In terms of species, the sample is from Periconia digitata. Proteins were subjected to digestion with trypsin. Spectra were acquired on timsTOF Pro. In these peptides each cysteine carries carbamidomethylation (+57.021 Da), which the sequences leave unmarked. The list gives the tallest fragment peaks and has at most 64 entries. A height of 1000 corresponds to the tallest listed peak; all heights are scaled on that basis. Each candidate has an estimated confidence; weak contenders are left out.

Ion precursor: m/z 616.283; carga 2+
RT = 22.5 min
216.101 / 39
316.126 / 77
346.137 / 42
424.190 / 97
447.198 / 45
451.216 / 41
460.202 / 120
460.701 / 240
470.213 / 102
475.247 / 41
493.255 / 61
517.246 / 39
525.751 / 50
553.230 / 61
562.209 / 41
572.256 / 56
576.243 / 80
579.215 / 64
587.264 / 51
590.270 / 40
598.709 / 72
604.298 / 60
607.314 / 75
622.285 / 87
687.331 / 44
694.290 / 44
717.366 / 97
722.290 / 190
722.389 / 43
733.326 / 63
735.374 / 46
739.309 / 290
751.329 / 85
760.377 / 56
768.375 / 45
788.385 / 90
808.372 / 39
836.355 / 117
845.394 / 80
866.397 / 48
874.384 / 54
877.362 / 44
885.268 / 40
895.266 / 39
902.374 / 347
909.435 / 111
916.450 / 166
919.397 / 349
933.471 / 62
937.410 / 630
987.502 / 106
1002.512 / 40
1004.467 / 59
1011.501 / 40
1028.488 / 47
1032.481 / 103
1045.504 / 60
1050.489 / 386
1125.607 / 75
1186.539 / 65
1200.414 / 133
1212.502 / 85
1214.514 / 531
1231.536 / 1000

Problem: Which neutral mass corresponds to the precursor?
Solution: 1230.551 Da, calculated as (m/z − 1.00728) × 2.

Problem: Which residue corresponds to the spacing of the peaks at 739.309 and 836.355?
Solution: The difference is 97.046, which corresponds to proline (P), residue mass 97.053.

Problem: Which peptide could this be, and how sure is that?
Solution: WEATHNPTLY
Confidence: 0.99

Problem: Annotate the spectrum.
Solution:
316.126  b2
424.190  internal ATHN
460.202  b8-H2O 2+
460.701  b8-NH3 2+
475.247  y4-H2O
493.255  y4
517.246  b9-NH3 2+
525.751  b9 2+
590.270  y5-NH3
607.314  y5
722.290  b6-NH3
739.309  b6
808.372  a7
836.355  b7
845.394  y7
916.450  y8
919.397  b8-H2O
937.410  b8
1032.481  b9-H2O
1045.504  y9
1050.489  b9

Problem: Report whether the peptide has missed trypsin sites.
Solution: None present.